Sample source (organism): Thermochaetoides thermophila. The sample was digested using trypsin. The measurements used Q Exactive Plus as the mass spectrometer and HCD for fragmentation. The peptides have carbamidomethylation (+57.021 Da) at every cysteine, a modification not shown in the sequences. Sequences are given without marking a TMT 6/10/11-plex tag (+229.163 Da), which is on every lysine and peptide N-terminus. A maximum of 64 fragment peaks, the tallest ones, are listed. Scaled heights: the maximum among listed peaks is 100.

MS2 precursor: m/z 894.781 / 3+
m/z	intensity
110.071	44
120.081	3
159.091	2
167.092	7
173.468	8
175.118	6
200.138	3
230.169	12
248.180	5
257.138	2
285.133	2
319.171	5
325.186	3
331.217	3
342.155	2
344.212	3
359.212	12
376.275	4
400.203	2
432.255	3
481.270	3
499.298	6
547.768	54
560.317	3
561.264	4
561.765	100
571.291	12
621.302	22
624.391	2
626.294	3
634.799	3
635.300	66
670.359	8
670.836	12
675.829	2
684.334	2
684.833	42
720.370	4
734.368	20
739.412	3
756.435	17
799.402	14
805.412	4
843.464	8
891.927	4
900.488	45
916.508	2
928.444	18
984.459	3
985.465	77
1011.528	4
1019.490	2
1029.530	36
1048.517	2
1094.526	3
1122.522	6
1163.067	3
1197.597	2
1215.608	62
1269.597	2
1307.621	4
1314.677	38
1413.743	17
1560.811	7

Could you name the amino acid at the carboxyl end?
Arginine, R.

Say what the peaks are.
mz,ion
175.118,y1 +R
319.171,y3 +GS
432.255,y4 +I
560.317,y5 +Q
756.435,y7 +PV
843.464,y8 +S
900.488,y9 +G
1029.530,y10 +E
1215.608,y11 +W
1314.677,y12 +V
1413.743,y13 +V
1560.811,y14 +F
359.212,b1 +E
571.291,b3 +PD
670.359,b4 +V
799.402,b5 +E
928.444,b6 +E
985.465,b7 +G
1122.522,b8 +H
561.765,b8^2
1269.597,b9 +F
635.300,b9^2
684.833,b10^2 +V
734.368,b11^2 +V
891.927,b13^2 +WE
739.412,y7-NH3
1011.528,y10-H2O
1197.597,y11-H2O
626.294,b9-H2O^2
675.829,b10-H2O^2
331.217,a1
1094.526,a8
257.138,internal HF-CO
285.133,internal HF
325.186,internal PVQ
342.155,internal GHF
110.071,imm(H)
120.081,imm(F)
159.091,imm(W)
230.169,cleaved tag

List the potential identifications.
EPDVEEGHFVVWEGSPVQIGSR
Reliability: 0.99

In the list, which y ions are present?
y1, y3, y4, y5, y7, y8, y9, y10, y11, y12, y13 and y14.

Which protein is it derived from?
Amidohydrolase-related domain-containing protein (CTHT_0019320, G0S318, Chaetomium thermophilum), residues 948 to 969.

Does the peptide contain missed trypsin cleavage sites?
Missed cleavages: none.

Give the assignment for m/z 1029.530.
The peak at m/z 1029.530 is assigned to y10, which represents the last 10 residues (EGSPVQIGSR), charge 1+.